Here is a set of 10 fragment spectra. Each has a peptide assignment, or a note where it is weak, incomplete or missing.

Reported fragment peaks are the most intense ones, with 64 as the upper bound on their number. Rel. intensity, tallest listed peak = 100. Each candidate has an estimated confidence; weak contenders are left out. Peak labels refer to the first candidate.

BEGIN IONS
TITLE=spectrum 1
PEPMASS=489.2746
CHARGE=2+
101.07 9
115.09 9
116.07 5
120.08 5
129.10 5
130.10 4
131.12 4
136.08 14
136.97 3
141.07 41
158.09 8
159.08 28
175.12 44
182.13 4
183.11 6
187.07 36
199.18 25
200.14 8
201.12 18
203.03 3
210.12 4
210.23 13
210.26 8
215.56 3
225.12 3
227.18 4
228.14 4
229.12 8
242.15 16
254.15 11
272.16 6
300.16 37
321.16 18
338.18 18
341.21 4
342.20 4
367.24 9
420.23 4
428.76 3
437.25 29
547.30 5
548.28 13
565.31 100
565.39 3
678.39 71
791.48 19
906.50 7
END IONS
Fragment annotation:
- 175.12: y1 +R
- 338.18: y2 +Y
- 437.25: y3 +V
- 565.31: y4 +Q
- 678.39: y5 +L
- 791.48: y6 +L
- 906.50: y7 +D
- 187.07: b2 +AD
- 300.16: b3 +L
- 158.09: y1-NH3
- 321.16: y2-NH3
- 420.23: y3-NH3
- 547.30: y4-H2O
- 548.28: y4-NH3
- 159.08: a2
- 272.16: a3
- 199.18: int. LL-CO
- 200.14: int. QV-CO
- 201.12: int. DL-CO
- 227.18: int. LL
- 228.14: int. QV
- 229.12: int. DL
- 242.15: int. LQ
- 342.20: int. DLL
- 101.07: Q immonium
- 136.08: Y immonium
Best candidate: ADLLQVYR (0.99)
Bond coverage: 7 of 7; Observed mass: 976.535 Da

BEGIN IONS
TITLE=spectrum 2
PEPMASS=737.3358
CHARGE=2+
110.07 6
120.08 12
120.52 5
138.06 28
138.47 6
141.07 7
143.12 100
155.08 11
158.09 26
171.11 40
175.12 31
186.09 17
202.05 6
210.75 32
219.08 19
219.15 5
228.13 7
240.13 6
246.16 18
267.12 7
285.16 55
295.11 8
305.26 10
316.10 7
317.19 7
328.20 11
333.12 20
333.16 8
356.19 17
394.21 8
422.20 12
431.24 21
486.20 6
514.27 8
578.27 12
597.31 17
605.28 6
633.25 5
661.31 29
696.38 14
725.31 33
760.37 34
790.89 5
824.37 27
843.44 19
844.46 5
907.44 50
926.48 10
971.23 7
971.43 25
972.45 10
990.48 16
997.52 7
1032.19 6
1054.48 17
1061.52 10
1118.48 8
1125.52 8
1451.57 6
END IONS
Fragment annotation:
- 175.12: y1 +R
- 246.16: y2 +A
- 317.19: y3 +A
- 431.24: y4 +N
- 725.31: y6 +M[Dioxidation]M
- 824.37: y7 +V
- 1118.48: y9 +M[Oxidation]F
- 171.11: b2 +GL
- 285.16: b3 +N
- 356.19: b4 +A
- 158.09: y1-NH3
- 1054.48: y9-CH4SO
- 1125.52: y10-CH4SO
- 486.20: b5-NH3
- 143.12: a2
- 328.20: a4
- 186.09: int. NA
- 219.08: int. AM[Oxidation]
- 228.13: int. LN
- 267.12: int. M[Oxidation]F-CO
- 295.11: int. M[Oxidation]F
- 333.12: int. NAM[Oxidation]
- 120.08: F immonium
Best candidate: GLNAM[Oxidation]FVM[Dioxidation]MNAAR (0.45); or GLNAM[Oxidation]FVMM[Dioxidation]NAAR (0.45)
Observed mass: 1472.657 Da

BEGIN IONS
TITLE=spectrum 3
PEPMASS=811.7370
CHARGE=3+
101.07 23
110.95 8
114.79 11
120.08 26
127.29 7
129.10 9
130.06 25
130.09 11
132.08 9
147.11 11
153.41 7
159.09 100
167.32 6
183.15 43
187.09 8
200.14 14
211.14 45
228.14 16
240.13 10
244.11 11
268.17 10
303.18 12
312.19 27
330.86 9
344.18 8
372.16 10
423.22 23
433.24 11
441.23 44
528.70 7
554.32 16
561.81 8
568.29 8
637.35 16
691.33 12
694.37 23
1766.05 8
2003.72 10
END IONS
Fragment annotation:
- 147.11: y1 +K
- 433.24: y4 +SAQ
- 691.33: y6 +EE
- 211.14: b2 +[Delta:H(2)C(2)]-LA
- 312.19: b3 +T
- 441.23: b4 +E
- 554.32: b5 +L
- 129.10: y1-H2O
- 130.09: y1-NH3
- 423.22: b4-H2O
- 637.35: b6-H2O
- 694.37: b7-H2O
- 183.15: a2
- 200.14: int. IN-CO
- 228.14: int. IN
- 244.11: int. GW
- 344.18: int. TEL
- 372.16: int. GWQ
- 101.07: Q immonium
- 159.09: W immonium
Best candidate: [Delta:H(2)C(2)]-LATELTGWQINIM[Oxidation]TQEESAQK (0.40)
Observed mass: 2432.189 Da

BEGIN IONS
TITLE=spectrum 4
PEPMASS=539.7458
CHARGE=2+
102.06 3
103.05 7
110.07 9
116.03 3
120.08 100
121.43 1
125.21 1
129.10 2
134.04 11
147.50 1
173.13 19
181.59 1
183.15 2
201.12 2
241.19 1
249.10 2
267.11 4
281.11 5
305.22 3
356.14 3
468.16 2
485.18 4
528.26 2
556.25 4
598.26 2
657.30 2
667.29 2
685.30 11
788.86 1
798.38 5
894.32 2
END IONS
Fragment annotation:
- 134.04: y1 +D
- 281.11: y2 +F
- 201.12: b2 +SI
- 556.25: b4 +W[Dioxidation]H
- 685.30: b5 +E
- 798.38: b6 +L
- 116.03: y1-H2O
- 667.29: b5-H2O
- 173.13: a2
- 528.26: a4
- 657.30: a5
- 249.10: int. HE-H2O
- 267.11: int. HE
- 356.14: int. W[Dioxidation]H
- 485.18: int. W[Dioxidation]HE
- 102.06: E immonium
- 110.07: H immonium
- 120.08: F immonium
Best candidate: SIW[Dioxidation]HELFD (0.85)
Bond coverage: 5 of 7; Observed mass: 1077.477 Da

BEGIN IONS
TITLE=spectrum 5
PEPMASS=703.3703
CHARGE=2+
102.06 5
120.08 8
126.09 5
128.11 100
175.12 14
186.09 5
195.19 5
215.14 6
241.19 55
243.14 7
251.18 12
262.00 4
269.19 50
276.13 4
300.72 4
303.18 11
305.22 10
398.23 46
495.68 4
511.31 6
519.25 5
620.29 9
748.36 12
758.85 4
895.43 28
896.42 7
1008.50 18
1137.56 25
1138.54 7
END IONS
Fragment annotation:
- 175.12: y1 +R
- 303.18: y2 +Q
- 519.25: y4 +SE
- 620.29: y5 +T
- 748.36: y6 +Q
- 895.43: y7 +F
- 1008.50: y8 +I
- 1137.56: y9 +E
- 269.19: b2 +[Acetyl]-IL
- 398.23: b3 +E
- 511.31: b4 +I
- 251.18: b2-H2O
- 128.11: a1
- 241.19: a2
- 215.14: int. LE-CO
- 243.14: int. LE
- 276.13: int. FQ
- 102.06: E immonium
- 120.08: F immonium
Best candidate: [Acetyl]-ILEIFQTSEQR (0.85)
Bond coverage: 8 of 10; Observed mass: 1404.726 Da

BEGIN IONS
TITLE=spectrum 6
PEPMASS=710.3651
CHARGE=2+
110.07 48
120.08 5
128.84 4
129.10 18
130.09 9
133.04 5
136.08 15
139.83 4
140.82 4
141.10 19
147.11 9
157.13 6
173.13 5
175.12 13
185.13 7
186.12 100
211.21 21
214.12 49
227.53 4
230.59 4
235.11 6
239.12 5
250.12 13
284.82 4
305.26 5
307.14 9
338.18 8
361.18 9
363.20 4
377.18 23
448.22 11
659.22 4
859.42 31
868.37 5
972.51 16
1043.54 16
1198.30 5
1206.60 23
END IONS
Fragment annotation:
- 175.12: y1 +R
- 361.18: y3 +GE
- 859.42: y8
- 972.51: y9 +I
- 1043.54: y10 +A
- 1206.60: y11 +Y
- 214.12: b2 +[Carbamidomethyl]-GV
- 377.18: b3 +Y
- 448.22: b4 +A
- 186.12: a2
- 157.13: int. AI-CO
- 185.13: int. AI
- 235.11: int. YA
- 136.08: Y immonium
Best candidate: [Carbamidomethyl]-GVYAIGQIAEGER (0.70)
Observed mass: 1418.716 Da

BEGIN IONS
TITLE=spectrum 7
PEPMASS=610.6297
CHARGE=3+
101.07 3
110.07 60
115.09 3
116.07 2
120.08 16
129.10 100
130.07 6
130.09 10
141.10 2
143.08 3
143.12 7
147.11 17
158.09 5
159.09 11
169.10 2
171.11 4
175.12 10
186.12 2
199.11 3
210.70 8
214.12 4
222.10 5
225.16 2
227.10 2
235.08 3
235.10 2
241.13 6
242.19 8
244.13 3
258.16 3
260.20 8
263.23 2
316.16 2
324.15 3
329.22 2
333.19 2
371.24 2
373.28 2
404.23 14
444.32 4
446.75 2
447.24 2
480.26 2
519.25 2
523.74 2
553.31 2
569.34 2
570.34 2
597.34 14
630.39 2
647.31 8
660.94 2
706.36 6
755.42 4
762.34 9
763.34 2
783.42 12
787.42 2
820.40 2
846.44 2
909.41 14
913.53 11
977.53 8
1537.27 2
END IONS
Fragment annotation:
- 175.12: y1 +R
- 333.19: y3 +GT
- 404.23: y4 +A
- 519.25: y5 +D
- 647.31: y6 +Q
- 762.34: y7 +D
- 909.41: y8 +F
- 523.74: y9 2+ +H
- 258.16: b2 +TR
- 371.24: b3 +L
- 186.12: b3 2+
- 597.34: b5 +PE
- 783.42: b6 +W
- 158.09: y1-NH3
- 316.16: y3-NH3
- 241.13: b2-NH3
- 569.34: a5
- 755.42: a6
- 199.11: int. PE-CO
- 227.10: int. PE
- 324.15: int. WH
- 101.07: Q immonium
- 110.07: H immonium
- 120.08: F immonium
- 159.09: W immonium
- 570.34: a5 iso1
Best candidate: TRLPEWHFDQDAGTR as its M+1 isotope (0.99)
Bond coverage: 11 of 14; Observed mass: 1828.867 Da (M+1 peak)

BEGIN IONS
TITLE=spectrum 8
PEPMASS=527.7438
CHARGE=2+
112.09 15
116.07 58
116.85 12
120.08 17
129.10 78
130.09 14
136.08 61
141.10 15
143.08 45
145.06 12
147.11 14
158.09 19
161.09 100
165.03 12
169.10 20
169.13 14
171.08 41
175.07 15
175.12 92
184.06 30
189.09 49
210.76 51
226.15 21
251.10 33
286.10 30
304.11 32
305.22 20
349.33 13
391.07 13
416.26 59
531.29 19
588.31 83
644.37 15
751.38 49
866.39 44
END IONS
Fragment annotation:
- 175.12: y1 +R
- 416.26: y3 +QL
- 531.29: y4 +N[Deamidated]
- 588.31: y5 +G
- 751.38: y6 +Y
- 866.39: y7 +D
- 189.09: b2 +TS
- 304.11: b3 +D
- 158.09: y1-NH3
- 171.08: b2-H2O
- 286.10: b3-H2O
- 161.09: a2
- 112.09: R-NH3 immonium
- 136.08: Y immonium
Best candidate: TSDYGN[Deamidated]QLR (0.90); or TSDYGNQ[Deamidated]LR (0.05)
Bond coverage: 6 of 8; Observed mass: 1053.473 Da

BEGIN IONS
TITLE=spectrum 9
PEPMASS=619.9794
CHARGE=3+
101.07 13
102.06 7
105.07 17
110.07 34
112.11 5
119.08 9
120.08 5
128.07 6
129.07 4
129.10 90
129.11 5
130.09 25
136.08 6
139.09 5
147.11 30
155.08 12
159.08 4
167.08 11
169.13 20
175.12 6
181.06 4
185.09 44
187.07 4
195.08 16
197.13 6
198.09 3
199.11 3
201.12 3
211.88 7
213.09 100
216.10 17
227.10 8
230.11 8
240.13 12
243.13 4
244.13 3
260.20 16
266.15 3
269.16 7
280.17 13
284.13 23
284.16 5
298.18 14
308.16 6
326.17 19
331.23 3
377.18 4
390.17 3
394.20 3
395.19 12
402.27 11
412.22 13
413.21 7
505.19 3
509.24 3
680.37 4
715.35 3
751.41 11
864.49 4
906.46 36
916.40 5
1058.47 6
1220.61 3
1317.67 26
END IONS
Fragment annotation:
- 147.11: y1 +K
- 260.20: y2 +L
- 331.23: y3 +A
- 402.27: y4 +A
- 680.37: y6 +YD
- 906.46: y8 +PE
- 1220.61: y11 +GEK
- 1317.67: y12 +P
- 213.09: b2 +[Delta:H(2)C(2)]-EG
- 326.17: b3 +L
- 413.21: b4 +S
- 129.10: y1-H2O
- 130.09: y1-NH3
- 195.08: b2-H2O
- 308.16: b3-H2O
- 395.19: b4-H2O
- 128.07: a1
- 185.09: a2
- 298.18: a3
- 155.08: int. PG
- 159.08: int. GE-CO
- 187.07: int. GE
- 198.09: int. SQ-H2O
- 199.11: int. PE-CO
- 201.12: int. LS
- 216.10: int. SQ
- 227.10: int. PE
- 284.13: int. PGE
- 390.17: int. PEY
- 412.22: int. PGEK
- 505.19: int. PEYD
- 101.07: Q immonium
- 102.06: E immonium
- 136.08: Y immonium
Best candidate: [Delta:H(2)C(2)]-EGLSQPGEKPEYDAALK (0.85)
Bond coverage: 11 of 16; Observed mass: 1856.916 Da

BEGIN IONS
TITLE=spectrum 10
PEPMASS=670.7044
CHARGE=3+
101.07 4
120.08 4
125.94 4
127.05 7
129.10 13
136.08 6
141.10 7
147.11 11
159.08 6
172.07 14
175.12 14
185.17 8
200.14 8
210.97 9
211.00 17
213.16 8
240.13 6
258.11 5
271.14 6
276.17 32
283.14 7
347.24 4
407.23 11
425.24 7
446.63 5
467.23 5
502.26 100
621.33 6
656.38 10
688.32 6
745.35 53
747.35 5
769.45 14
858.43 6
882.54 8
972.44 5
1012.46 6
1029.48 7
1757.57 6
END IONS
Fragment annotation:
- 175.12: y1 +R
- 276.17: y2 +T
- 502.26: y4 +PE
- 688.32: y6 +AD
- 745.35: y7 +G
- 858.43: y8 +L
- 1029.48: y10 +GN
- 621.33: y12 2+ +LV
- 159.08: b2 +AS
- 656.38: b6
- 769.45: b7 +I
- 882.54: b8 +L
- 1012.46: y10-NH3
- 240.13: b3-H2O
- 172.07: int. GN
- 185.17: int. VI-CO
- 213.16: int. VI
- 271.14: int. VGN
Best candidate: ASVNK[Carbamidomethyl]VILVGNLGADPETR (0.65); or [Carbamidomethyl]-ASVNKVILVGNLGADPETR (0.05)
Observed mass: 2009.091 Da

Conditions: The sample was obtained from Cupriavidus necator H16. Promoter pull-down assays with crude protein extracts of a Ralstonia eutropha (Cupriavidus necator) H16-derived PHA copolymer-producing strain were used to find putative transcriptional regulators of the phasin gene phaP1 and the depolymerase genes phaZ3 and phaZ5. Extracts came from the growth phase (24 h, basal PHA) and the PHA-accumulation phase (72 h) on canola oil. The digestion used trypsin. Measurements were performed with Q Exactive HF as the instrument. Fragments with a clear isotope pattern were recalculated as singly charged ions.